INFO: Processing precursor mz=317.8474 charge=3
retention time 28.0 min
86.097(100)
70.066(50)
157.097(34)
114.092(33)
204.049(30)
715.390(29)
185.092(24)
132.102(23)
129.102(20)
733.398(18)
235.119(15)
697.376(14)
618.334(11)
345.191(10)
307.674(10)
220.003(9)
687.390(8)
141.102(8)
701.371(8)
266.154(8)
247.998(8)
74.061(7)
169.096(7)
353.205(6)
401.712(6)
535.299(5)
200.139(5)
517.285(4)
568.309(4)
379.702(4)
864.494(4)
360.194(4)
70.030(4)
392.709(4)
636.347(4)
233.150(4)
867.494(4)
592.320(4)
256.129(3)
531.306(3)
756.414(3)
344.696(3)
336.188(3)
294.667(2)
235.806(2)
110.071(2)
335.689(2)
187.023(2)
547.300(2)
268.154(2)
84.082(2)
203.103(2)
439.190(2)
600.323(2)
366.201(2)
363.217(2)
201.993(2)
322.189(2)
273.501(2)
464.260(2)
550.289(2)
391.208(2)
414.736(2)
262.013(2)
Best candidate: SPAKPHTTL
ID confidence: confident, 99%
Precursor mass error: +1.9 ppm; Cleavages seen: 7 of 8; Source protein: Partner and localizer of BRCA2 (PALB2, Q86YC2); Taxon: Homo sapiens; Observed mass: 950.520 Da; Residues whose order the peaks leave open: P5-H6
Fragment ions: {"imm P": 70.07, "imm T": 74.06, "imm K-NH3": 84.08, "imm L/I": 86.10, "imm H": 110.07, "y(1)-H2O": 114.09, "y(1)": 132.10, "internal PA-CO": 141.10, "a(2)": 157.10, "internal PA": 169.10, "b(2)": 185.09, "internal AK": 200.14, "internal TT": 203.10, "y(2)": 233.15, "internal PH": 235.12, "b(3)": 256.13, "b(7)^2": 360.19, "b(8)-H2O^2": 401.71, "internal KPHT": 464.26, "internal PAKPH": 531.31, "y(5)": 568.31, "b(6)-H2O": 600.32, "b(6)": 618.33, "b(7)-H2O": 701.37, "y(8)": 864.49}

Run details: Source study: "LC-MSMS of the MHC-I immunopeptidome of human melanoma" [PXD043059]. Taxonomy: Homo sapiens. No protease step here; the peptides were measured undigested. The instrument was orbitrap.